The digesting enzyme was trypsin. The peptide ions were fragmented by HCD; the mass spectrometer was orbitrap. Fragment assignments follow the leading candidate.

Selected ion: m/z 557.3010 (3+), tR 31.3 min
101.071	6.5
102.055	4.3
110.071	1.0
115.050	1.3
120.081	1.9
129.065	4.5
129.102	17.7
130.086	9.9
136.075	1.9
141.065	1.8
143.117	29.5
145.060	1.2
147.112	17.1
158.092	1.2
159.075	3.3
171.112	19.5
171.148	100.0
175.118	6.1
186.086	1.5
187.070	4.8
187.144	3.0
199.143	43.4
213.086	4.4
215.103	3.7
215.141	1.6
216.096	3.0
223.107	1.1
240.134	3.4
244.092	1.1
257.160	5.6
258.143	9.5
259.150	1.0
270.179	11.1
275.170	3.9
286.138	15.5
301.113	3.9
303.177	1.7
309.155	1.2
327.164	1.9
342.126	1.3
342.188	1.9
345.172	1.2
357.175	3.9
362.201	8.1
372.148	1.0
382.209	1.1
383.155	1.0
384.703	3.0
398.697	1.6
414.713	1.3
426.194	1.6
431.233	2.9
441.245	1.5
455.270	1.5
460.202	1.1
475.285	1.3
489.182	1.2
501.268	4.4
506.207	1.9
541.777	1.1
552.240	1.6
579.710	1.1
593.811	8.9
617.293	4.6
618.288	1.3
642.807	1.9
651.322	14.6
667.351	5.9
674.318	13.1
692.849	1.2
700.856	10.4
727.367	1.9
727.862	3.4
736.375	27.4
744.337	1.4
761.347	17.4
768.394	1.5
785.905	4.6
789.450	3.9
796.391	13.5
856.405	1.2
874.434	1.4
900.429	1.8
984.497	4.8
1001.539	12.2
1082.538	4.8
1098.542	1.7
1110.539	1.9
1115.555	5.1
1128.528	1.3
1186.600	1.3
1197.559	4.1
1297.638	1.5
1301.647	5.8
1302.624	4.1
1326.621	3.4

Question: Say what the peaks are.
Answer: y1 +K at 147.112, y2 +Q at 275.170, y3 +S at 362.201, y4 +L at 475.285, y7 +RGT at 789.450, y9 +PD at 1001.539, y9^2 at 501.268, y11 +AN at 1186.600, y11^2 at 593.811, y12 +D at 1301.647, y12^2 at 651.322, y13^2 +V at 700.856, y14^2 +A at 736.375, y15^2 +V at 785.905, b2 +VV at 199.143, b3 +A at 270.179, y1-H2O at 129.102, y1-NH3 at 130.086, y2-H2O at 257.160, y2-NH3 at 258.143, y3-NH3 at 345.172, y9-NH3 at 984.497, y10-NH3 at 1098.542, y12-NH3^2 at 642.807, y14-H2O^2 at 727.367, y14-NH3^2 at 727.862, a2 at 171.148, internal-GT-H2O at 141.065, internal-VA-CO at 143.117, internal-GT at 159.075, internal-VA at 171.112, internal-DA at 187.070, internal-PD at 213.086, internal-VD at 215.103, internal-SQ at 216.096, internal-AVD at 286.138, internal-DAN at 301.113, internal-AVDA at 357.175, imm. Q at 101.071

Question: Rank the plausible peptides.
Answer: VVAVDANPDRGTLSQK
Assignment confidence: very high
Looks chimeric with: ANRLPDELSGGEQQR (3+, m/z 557.28): y1 at 175.118, b2 at 186.086, y2 at 303.177, b3 at 342.188, y3 at 431.233, b4 at 455.270, y5 at 617.293, b6 at 667.351, y6 at 674.318, y7 at 761.347, b7 at 796.391, y8 at 874.434